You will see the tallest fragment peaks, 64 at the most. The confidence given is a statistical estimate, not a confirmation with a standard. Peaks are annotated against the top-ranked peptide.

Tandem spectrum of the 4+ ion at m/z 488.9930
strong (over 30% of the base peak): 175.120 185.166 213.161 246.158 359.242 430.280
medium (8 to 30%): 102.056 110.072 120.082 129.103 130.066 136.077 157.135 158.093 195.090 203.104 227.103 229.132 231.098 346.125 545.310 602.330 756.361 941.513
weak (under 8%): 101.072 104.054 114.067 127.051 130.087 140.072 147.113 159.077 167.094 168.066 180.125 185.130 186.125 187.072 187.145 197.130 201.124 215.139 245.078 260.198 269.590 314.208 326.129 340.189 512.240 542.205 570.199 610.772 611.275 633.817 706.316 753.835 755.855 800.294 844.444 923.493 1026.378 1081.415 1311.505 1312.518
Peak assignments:
y2	246.158
a2	185.166
y3	359.242
y1	175.120
b2	213.161
y4	430.280
immonium H	110.072
y9	941.513
internal TE-CO	203.104
y6	602.330
y2-NH3	229.132
y5	545.310
internal TE	231.098
internal AI-CO	157.135
immonium E	102.056
internal TED	346.125
internal GH	195.090
internal PE	227.103
y1-NH3	158.093
internal PEIGD	512.240
b3	314.208
immonium M	104.054
y3 2+	180.125
b11-H2O 2+ isotope	611.275
internal LT	215.139
internal DA-CO	159.077
y12 2+	633.817
internal MGH	326.129
b11-H2O 2+	610.772
internal GH-CO	167.094
internal DA	187.072
internal PEI	340.189
internal LT-CO	187.145
internal ED	245.078
y14 2+	755.855
internal AI	185.130
y9-H2O	923.493
internal LT-H2O	197.130
Matches:
- VLTEDEMGHPEIGDAIAR	99%
Theoretical neutral mass: 1951.9309 Da | Matched intensity: 77% | Order not fixed by the main ion series: V1-L2, D5-E6, M7-H9, P10-I12

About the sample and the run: The sample originates from Homo sapiens. Experimental condition: method: Q Exactive, LC-MS/MS. Protein cleavage by trypsin. Fragmentation type: HCD.